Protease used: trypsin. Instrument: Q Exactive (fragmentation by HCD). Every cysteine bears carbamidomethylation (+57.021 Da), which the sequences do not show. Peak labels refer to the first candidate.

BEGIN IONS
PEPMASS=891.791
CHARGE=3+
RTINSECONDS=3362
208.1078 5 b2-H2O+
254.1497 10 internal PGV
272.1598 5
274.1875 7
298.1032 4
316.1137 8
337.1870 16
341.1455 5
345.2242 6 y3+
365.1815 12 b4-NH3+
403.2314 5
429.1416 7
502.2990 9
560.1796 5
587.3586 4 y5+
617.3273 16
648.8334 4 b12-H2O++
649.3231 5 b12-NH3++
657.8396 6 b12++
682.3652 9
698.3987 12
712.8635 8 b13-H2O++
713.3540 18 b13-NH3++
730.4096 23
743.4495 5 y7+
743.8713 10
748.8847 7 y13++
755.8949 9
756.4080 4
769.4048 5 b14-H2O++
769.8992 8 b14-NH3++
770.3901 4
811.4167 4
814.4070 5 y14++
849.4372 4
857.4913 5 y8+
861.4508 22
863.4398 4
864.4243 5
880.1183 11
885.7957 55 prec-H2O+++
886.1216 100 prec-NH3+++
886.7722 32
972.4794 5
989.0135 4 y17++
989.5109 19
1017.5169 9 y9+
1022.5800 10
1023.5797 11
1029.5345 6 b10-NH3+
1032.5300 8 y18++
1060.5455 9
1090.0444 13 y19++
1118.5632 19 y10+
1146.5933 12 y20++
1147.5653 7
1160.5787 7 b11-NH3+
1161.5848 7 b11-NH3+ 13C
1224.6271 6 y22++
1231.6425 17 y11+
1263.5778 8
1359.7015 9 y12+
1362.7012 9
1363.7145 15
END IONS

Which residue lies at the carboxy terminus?
Arginine (R).

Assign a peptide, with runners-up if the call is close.
QPGVIDSHLVMHQLTCNGVLEGIR [99%]

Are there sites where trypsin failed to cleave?
Zero.

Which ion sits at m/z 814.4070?
That peak, m/z 814.4070, is y14++: the last 14 residues (MHQLTCNGVLEGIR), charge 2+.

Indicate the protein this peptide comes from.
Myosin heavy chain, muscle (PSYICH_LOCUS1747, A0A9P0CBR1), residues 679 to 702.